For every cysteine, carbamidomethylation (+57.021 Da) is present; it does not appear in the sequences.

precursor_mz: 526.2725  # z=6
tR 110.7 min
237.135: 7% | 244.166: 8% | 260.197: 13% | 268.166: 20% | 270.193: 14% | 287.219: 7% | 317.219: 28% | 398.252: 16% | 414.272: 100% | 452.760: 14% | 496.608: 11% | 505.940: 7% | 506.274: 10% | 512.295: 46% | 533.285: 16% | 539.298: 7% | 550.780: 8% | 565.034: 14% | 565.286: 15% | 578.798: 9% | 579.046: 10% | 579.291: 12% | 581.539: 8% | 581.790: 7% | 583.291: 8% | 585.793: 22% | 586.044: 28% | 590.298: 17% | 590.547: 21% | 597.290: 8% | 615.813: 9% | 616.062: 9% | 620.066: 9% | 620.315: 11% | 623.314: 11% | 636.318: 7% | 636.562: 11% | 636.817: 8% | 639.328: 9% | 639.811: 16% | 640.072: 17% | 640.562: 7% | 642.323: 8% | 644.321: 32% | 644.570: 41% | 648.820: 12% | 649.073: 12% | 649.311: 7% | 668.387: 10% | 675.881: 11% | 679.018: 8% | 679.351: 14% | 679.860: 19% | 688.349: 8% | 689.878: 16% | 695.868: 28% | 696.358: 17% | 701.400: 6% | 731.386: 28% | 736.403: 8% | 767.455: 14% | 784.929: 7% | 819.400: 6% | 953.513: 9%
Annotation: 414.27: y4+ | 512.30: b4+ | 317.22: y3+ | 268.17: internal PGL | 398.25: b3+ | 689.88: b12++ | 767.46: b7+ | 270.19: b2+ | 452.76: b8++ | 260.20: y2+ | 620.32: b16+++ | 506.27: b13+++ 13C | 668.39: b6+ | 953.51: y9+ | 639.33: b17+++ | 688.35: b18+++ | 505.94: b13+++ | 819.40: y15++
Leading candidate: RLQNVGVHVTHHHVEDGFHGTFSFPGLK - near certain, 99%
Calculated mass: 3151.5853 Da | Mass error: +1.9 ppm | Bond coverage: 15 of 27 | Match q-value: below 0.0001 | Source protein: Arylacetamide deacetylase (Aadac, Q99PG0) | Residues: 354-381 | Protein's organism: Mus musculus | Residues the ladder does not order: R1-L2, V5-G6, V9-H12, V14-D16, G20-F24, L27-K28

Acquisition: In terms of species, the sample is from Mus musculus. Sample conditions: material: primary hepatocytes; genotype: liver-specific Cluh knockout. Proteins were subjected to digestion with trypsin. The mass spectrometer used was Q Exactive, with HCD as the fragmentation method.